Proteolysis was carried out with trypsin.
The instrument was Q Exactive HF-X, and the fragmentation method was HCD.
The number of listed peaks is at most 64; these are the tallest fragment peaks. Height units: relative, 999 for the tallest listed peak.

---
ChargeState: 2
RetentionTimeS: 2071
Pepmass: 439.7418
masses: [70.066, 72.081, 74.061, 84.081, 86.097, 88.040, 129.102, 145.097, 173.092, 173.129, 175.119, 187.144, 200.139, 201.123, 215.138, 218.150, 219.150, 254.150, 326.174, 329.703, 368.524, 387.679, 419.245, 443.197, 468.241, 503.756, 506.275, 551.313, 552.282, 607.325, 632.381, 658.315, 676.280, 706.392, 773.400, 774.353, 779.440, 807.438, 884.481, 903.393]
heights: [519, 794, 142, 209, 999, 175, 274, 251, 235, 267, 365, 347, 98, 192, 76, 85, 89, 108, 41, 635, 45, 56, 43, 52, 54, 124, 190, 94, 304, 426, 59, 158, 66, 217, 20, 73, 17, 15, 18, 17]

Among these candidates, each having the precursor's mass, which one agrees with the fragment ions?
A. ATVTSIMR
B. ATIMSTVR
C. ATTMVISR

A.

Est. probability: 99%
Annotated peaks:
m/z 175.119: y1 +R
m/z 419.245: y3 +IM
m/z 506.275: y4 +S
m/z 607.325: y5 +T
m/z 706.392: y6 +V
m/z 807.438: y7 +T
m/z 173.092: b2 +AT
m/z 254.150: b3-18
m/z 145.097: a2
m/z 173.129: internal-TV-28
m/z 201.123: internal-TV
m/z 72.081: imm. V
m/z 74.061: imm. T
m/z 86.097: imm. L/I